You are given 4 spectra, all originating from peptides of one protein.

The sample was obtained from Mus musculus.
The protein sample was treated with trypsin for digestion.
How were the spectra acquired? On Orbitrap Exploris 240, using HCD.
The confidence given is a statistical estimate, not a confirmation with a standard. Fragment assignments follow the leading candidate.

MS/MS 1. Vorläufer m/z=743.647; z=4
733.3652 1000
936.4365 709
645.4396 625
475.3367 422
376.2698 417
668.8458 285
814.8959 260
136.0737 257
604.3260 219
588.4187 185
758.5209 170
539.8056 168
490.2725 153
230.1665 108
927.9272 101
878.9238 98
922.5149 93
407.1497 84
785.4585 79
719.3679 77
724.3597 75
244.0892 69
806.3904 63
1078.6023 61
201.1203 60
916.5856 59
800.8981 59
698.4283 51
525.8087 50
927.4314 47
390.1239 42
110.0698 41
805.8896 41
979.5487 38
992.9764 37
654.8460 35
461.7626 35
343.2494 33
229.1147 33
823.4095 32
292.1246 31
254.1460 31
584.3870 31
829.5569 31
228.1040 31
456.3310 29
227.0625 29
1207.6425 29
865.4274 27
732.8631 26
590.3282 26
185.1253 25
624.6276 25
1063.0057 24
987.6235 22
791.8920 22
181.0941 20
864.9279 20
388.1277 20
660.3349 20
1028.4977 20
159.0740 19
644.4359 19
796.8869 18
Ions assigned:
m/z 376.2698: y1
m/z 475.3367: y2
m/z 588.4187: y3
m/z 645.4396: y4
m/z 758.5209: y5
m/z 829.5569: y6
m/z 916.5856: y7
m/z 987.6235: y8
m/z 343.2494: b1
m/z 456.3310: b2
m/z 584.3870: b3
m/z 698.4283: b4
m/z 785.4585: b5
m/z 922.5149: b6
m/z 461.7626: b6++
m/z 490.2725: b7++
m/z 1078.6023: b8
m/z 539.8056: b8++
m/z 1207.6425: b9
m/z 604.3260: b9++
m/z 668.8458: b10++
m/z 733.3652: b11++
m/z 814.8959: b12++
m/z 878.9238: b13++
m/z 936.4365: b14++
m/z 992.9764: b15++
m/z 1028.4977: b16++
m/z 660.3349: b10-NH3++
m/z 724.3597: b11-H2O++
m/z 805.8896: b12-H2O++
m/z 806.3904: b12-NH3++
m/z 927.4314: b14-H2O++
m/z 927.9272: b14-NH3++
m/z 1063.0057: b17-H2O++
m/z 159.0740: AS internal
m/z 185.1253: LA internal
m/z 201.1203: VE-CO internal
m/z 229.1147: VE internal
m/z 244.0892: QD internal
m/z 292.1246: YQ internal
m/z 388.1277: EEE internal
m/z 407.1497: YQD internal
m/z 110.0698: imm H
m/z 136.0737: imm Y
m/z 230.1665: tag ion
Possible identities: {"[TMT6plex]-ILQNSHGVEEEYQDLASALGLVK[TMT6plex]": "99%"}

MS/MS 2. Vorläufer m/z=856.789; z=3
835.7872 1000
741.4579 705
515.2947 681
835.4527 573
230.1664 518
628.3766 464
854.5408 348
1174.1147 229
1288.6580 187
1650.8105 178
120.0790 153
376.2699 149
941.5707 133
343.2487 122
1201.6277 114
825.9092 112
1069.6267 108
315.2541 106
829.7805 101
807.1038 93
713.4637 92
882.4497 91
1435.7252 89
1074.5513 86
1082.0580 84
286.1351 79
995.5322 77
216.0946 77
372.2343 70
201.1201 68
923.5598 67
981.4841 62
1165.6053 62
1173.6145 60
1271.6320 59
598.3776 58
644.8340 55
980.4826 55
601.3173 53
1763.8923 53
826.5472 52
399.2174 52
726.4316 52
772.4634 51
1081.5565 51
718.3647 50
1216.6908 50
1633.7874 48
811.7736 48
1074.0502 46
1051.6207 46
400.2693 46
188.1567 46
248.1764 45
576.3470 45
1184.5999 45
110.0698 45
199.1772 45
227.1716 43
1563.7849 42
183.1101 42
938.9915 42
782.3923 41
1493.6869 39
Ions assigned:
m/z 376.2699: y1
m/z 343.2487: b1
m/z 400.2693: b2
m/z 515.2947: b3
m/z 628.3766: b4
m/z 741.4579: b5
m/z 854.5408: b6
m/z 941.5707: b7
m/z 1069.6267: b8
m/z 1216.6908: b9
m/z 1201.6277: y9-CH4SO
m/z 1288.6580: y10-CH4SO
m/z 1435.7252: y11-CH4SO
m/z 1563.7849: y12-CH4SO
m/z 1650.8105: y13-CH4SO
m/z 1763.8923: y14-CH4SO
m/z 923.5598: b7-H2O
m/z 1051.6207: b8-H2O
m/z 315.2541: a1
m/z 713.4637: a5
m/z 826.5472: a6
m/z 835.4527: p-CH4SO+++
m/z 286.1351: GDL internal
m/z 399.2174: GDLL internal
m/z 120.0790: imm F
m/z 230.1664: tag ion
m/z 835.7872: p-CH4SO+++ iso1
Possible identities: {"[TMT6plex]-LGDLLISQFSGSNAEQM[Oxidation]RK[TMT6plex]": "99%"}

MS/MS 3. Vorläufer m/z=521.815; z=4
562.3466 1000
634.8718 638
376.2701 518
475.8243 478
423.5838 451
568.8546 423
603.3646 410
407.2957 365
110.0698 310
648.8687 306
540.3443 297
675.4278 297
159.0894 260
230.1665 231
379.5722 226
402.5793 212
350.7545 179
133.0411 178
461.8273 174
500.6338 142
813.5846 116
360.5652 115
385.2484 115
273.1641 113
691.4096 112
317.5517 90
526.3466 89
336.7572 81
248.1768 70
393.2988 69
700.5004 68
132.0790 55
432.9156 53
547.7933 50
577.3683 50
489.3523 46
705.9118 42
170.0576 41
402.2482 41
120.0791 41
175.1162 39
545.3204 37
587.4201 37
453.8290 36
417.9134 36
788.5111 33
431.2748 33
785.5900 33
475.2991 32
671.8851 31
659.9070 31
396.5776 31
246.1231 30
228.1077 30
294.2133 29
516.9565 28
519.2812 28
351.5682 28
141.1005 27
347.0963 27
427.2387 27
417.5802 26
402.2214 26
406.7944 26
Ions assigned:
m/z 376.2701: y1
m/z 562.3466: y2
m/z 675.4278: y3
m/z 788.5111: y4
m/z 587.4201: b1
m/z 294.2133: b1++
m/z 700.5004: b2
m/z 350.7545: b2++
m/z 813.5846: b3
m/z 407.2957: b3++
m/z 475.8243: b4++
m/z 317.5517: b4+++
m/z 540.3443: b5++
m/z 360.5652: b5+++
m/z 568.8546: b6++
m/z 379.5722: b6+++
m/z 648.8687: b7++
m/z 432.9156: b7+++
m/z 545.3204: y2-NH3
m/z 273.1641: y2-NH3++
m/z 785.5900: a3
m/z 347.0963: EGC[Carbamidomethyl] internal
m/z 110.0698: imm H
m/z 133.0411: imm C(cam)
m/z 159.0894: imm W
m/z 230.1665: tag ion
Possible identities: {"[TMT6plex]-K[TMT6plex]LIHEGC[Carbamidomethyl]LLWK[TMT6plex]": "99%"}

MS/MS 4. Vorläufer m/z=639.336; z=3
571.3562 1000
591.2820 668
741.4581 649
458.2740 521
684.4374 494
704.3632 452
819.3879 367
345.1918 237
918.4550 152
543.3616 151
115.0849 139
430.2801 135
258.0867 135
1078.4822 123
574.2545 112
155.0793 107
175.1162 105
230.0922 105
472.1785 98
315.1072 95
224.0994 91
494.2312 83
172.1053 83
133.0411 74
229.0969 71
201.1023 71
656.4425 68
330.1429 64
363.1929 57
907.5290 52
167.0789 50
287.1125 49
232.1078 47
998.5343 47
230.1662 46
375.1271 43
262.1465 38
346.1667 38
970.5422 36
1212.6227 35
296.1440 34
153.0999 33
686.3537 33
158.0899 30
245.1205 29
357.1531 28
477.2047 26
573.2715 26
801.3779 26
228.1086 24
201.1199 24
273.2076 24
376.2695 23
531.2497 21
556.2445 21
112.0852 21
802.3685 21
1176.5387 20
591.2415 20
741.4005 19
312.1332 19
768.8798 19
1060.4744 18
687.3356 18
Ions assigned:
m/z 175.1162: y1
m/z 262.1465: y2
m/z 363.1929: y3
m/z 494.2312: y4
m/z 591.2820: y5
m/z 296.1440: y5++
m/z 704.3632: y6
m/z 819.3879: y7
m/z 918.4550: y8
m/z 1078.4822: y9
m/z 345.1918: b1
m/z 458.2740: b2
m/z 571.3562: b3
m/z 684.4374: b4
m/z 741.4581: b5
m/z 998.5343: b7
m/z 1212.6227: b9
m/z 158.0899: y1-NH3
m/z 245.1205: y2-NH3
m/z 346.1667: y3-NH3
m/z 477.2047: y4-NH3
m/z 573.2715: y5-H2O
m/z 574.2545: y5-NH3
m/z 686.3537: y6-H2O
m/z 687.3356: y6-NH3
m/z 801.3779: y7-H2O
m/z 802.3685: y7-NH3
m/z 1060.4744: y9-H2O
m/z 430.2801: a2
m/z 543.3616: a3
m/z 656.4425: a4
m/z 970.5422: a7
m/z 155.0793: GP internal
m/z 201.1023: PM-CO internal
m/z 229.0969: PM internal
m/z 230.0922: PC[Carbamidomethyl]-CO internal
m/z 258.0867: PC[Carbamidomethyl] internal
m/z 312.1332: PMT-H2O internal
m/z 315.1072: GPC[Carbamidomethyl] internal
m/z 330.1429: PMT internal
m/z 357.1531: PC[Carbamidomethyl]V internal
m/z 375.1271: C[Carbamidomethyl]VD internal
m/z 472.1785: PC[Carbamidomethyl]VD internal
m/z 112.0852: imm R-NH3
m/z 133.0411: imm C(cam)
m/z 230.1662: tag ion
Possible identities: {"[TMT6plex]-DLLLGPC[Carbamidomethyl]VDLPMTSR": "99%"}

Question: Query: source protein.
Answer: Rho guanine nucleotide exchange factor 2 (Arhgef2, Q60875).

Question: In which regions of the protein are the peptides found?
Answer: LGDLLISQFSGSNAEQMRK (319-337), ILQNSHGVEEEYQDLASALGLVK (402-424), KLIHEGCLLWK (473-483), DLLLGPCVDLPMTSR (668-682).

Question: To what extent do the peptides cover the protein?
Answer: The peptides cover 68 of the 985 residues, i.e. 7%.